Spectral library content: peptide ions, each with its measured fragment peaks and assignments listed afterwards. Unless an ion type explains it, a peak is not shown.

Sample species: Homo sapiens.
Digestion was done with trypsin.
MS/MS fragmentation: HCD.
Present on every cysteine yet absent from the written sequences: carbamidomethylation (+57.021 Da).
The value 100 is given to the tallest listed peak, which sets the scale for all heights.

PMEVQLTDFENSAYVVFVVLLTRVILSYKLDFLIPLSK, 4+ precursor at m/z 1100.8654
120.081  10 "immonium F"
129.103  11 "y1-18"
136.076  17 "immonium Y"
201.107  19 "a2"
216.135  6 "y2-18"
229.101  24 "b2"
234.145  20 "y2"
261.091  6 "int. ME"
298.177  7 "int. PLS"
358.144  66 "b3"
429.218  12 "a4"
444.283  100 "y4"
457.212  41 "b4"
557.367  11 "y5"
585.272  32 "b5"
670.359  7 "a6"
698.356  35 "b6"
781.397  6 "b7-18"
799.403  13 "b7"
817.521  14 "y7"
914.429  18 "b8"
932.547  11 "y8"
1045.636  12 "y9"
1060.146  7 "y18(2+)"
1096.612  8 "prec-17(4+)"
1096.862  9 "prec-17(4+) isotope"
1116.692  7 "y19(2+)"
1163.012  7 "y30(3+)"
1166.225  10 "y20(2+)"
1166.730  17 "y20(2+) isotope"
1215.772  9 "y21(2+)"
1235.038  13 "y32(3+)"
1338.835  18 "y23(2+)"
1388.367  12 "y24(2+)"
1469.904  15 "y25(2+)"
1505.415  9 "y26(2+)"
1548.938  6 "y27(2+)"
1549.435  14 "y27(2+) isotope"
1605.950  10 "y28(2+)"
Assignment confidence: secure, 99%

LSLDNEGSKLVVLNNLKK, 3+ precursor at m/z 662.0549
129.102  7 "y1-18"
173.129  28 "a2"
201.124  32 "b2"
296.198  9 "b3-18"
429.235  7 "b4"
529.281  4 "b10(2+)"
595.349  23 "y16(3+)"
595.684  46 "y16(3+) isotope"
624.363  14 "y17(3+)"
656.056  12 "prec-18(3+)"
656.385  39 "prec-17(3+)"
656.922  10 "y12(2+)"
729.468  19 "y6"
778.467  16 "y14(2+)"
778.964  27 "y14(2+) isotope"
827.464  6 "y15-17(2+)"
828.536  28 "y7"
835.978  46 "y15(2+)"
836.480  64 "y15(2+) isotope"
892.521  66 "y16(2+)"
893.020  100 "y16(2+) isotope"
936.036  60 "y17(2+)"
936.537  93 "y17(2+) isotope"
944.474  7 "b9"
1057.555  7 "b10"
Assignment confidence: secure, 99%